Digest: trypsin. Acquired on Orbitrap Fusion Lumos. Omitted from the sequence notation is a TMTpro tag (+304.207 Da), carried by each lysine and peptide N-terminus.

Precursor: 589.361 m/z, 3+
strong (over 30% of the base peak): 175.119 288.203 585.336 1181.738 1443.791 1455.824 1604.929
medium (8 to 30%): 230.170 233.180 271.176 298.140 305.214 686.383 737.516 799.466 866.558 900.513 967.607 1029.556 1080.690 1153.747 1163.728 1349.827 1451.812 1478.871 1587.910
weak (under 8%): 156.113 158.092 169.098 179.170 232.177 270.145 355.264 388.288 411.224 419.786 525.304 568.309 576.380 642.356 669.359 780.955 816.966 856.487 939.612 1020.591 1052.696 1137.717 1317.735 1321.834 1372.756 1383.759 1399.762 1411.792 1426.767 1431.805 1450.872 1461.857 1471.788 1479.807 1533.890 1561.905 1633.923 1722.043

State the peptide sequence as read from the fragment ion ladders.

Converting the precursor at m/z 589.361 (3+) to neutral mass gives 1765.061 Da.

y ladder from the C-terminus, baseline water + proton = 19.018:
y1 175.119: +156.101 = R
y2 288.203: +113.084 = L/I
y? 585.336: +297.133 = a gap (residues unknown)
y? 686.383: +101.047 = T
y? 799.466: +113.083 = L/I
y? 900.513: +101.047 = T
y? 1029.556: +129.043 = E
MH+ minus the last y ion: 736.51 = K(+304.21) with the terminal +304.21

b ions in order from the N-terminus, measured from a proton (1.007):
b1 737.516: +736.509 = K(+304.21) with the terminal +304.21
b2 866.558: +129.042 = E
b3 967.607: +101.049 = T
b4 1080.690: +113.083 = L/I
b5 1181.738: +101.048 = T
b7 1349.827: +168.089 = possibly A + P
b8 1478.871: +129.044 = E
Subtracting water and the last b ion from MH+: 269.19 = possibly L/I + R

The steps fix KETLT[168.089]ELR, where a mass stands for residues that they leave open. Mass does not tell L from I, so L stands for either.

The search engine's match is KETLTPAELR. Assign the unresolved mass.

168.089 Da is PA, whose residues add up to 168.090.
Its calculated mass is 1765.059 Da, and the precursor gives 1765.061.

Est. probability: 99%
Matched peaks: y1-NH3 158.092; PA internal 169.098; y1 175.119; TPA internal 270.145; y2-NH3 271.176; y2 288.203; PAE internal 298.140; tag ion 305.214; PAEL internal 411.224; y5-NH3 568.309; y5 585.336; y6-NH3 669.359; y6 686.383; b1 737.516; y7 799.466; b2 866.558; y8 900.513; a3 939.612; b3 967.607; y9 1029.556; a4 1052.696; b4 1080.690; a5 1153.747; b5-H2O 1163.728; b5 1181.738; a7 1321.834; b7 1349.827; a8 1450.872; b8 1478.871